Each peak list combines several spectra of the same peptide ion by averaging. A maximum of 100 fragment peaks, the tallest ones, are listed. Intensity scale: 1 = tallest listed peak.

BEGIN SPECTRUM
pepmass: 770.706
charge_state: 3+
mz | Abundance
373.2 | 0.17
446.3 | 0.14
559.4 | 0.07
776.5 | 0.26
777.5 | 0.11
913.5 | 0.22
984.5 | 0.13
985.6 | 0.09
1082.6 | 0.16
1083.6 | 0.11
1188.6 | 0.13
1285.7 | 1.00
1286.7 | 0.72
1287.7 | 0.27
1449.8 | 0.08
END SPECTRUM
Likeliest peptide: SAFLSAVN(deam)AYPGFAHGGTEVEGK (confidence 90%)
Theoretical neutral mass: 2309.0964 Da; Backbone bonds with an ion: 6 of 22; Protein match: Endochitinase A (CHIA, P29022); Protein's organism: Zea mays; Order taken from the database: S1-Y10, G12-F13, G16-G22
Peak assignments:
1285.7: y13
1286.7: y13 isotope
776.5: y8
913.5: y9
1082.6: b22^2+
984.5: y10
1188.6: y12
777.5: y8 isotope
985.6: y10 isotope
559.4: b6-H2O

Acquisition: Sample from Zea mays. Frag. method: HCD. Fragment m/z values are accurate only to about 0.5.